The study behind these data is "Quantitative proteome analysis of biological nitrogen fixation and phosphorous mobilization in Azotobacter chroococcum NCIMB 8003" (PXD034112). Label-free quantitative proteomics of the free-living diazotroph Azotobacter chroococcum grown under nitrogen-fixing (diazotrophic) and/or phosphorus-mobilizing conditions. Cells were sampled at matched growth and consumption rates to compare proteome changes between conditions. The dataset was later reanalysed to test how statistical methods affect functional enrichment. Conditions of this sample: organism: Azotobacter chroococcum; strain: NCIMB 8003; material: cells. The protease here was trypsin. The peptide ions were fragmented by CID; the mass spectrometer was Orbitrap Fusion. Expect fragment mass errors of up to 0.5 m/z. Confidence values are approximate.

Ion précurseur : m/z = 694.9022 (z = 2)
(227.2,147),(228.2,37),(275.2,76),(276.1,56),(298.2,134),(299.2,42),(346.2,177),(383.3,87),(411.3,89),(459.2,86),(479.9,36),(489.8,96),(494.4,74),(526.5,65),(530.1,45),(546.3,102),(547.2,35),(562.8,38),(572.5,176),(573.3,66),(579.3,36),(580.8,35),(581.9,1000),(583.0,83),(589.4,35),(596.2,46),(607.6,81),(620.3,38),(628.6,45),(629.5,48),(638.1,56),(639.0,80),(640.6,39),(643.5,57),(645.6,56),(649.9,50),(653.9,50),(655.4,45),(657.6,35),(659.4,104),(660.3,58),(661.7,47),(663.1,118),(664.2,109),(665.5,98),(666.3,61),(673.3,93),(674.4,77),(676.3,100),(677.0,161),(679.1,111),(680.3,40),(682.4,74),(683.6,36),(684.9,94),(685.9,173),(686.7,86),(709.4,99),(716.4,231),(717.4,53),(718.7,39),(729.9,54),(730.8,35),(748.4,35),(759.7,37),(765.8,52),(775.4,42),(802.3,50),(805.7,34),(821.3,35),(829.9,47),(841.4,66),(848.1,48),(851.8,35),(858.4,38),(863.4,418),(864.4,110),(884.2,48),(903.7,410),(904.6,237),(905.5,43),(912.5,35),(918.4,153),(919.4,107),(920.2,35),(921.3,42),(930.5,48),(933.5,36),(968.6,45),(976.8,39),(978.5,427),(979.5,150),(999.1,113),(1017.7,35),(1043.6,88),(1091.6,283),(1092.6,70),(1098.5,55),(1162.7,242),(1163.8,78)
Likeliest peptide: LLALDM[Oxidation]GSLIAGAK
Match confidence: 0.99
PTMs: oxidation on M6 | Chemical formula: C61H109N15O19S | Calculated monoisotopic mass: 1387.7745 Da | Precursor error: +11.1 ppm | Measured neutral mass: 1387.790 Da | Stretches of unproven order: G12-K14
Matched peaks:
m/z 227.2: b2
m/z 275.2: y3
m/z 298.2: b3
m/z 346.2: y4
m/z 383.3: a4
m/z 411.3: b4
m/z 459.2: y5
m/z 489.8: y10^2
m/z 546.3: y11^2
m/z 572.5: y6
m/z 573.3: y6 iso1
m/z 581.9: y12^2
m/z 655.4: b6-18
m/z 659.4: y7
m/z 660.3: y7 iso1
m/z 673.3: b6
m/z 685.9: precursor-18^2
m/z 716.4: y8
m/z 717.4: y8 iso1
m/z 863.4: y9
m/z 864.4: y9 iso1
m/z 912.5: b9-18
m/z 930.5: b9
m/z 978.5: y10
m/z 979.5: y10 iso1
m/z 1043.6: b10
m/z 1091.6: y11
m/z 1092.6: y11 iso1
m/z 1162.7: y12
m/z 1163.8: y12 iso1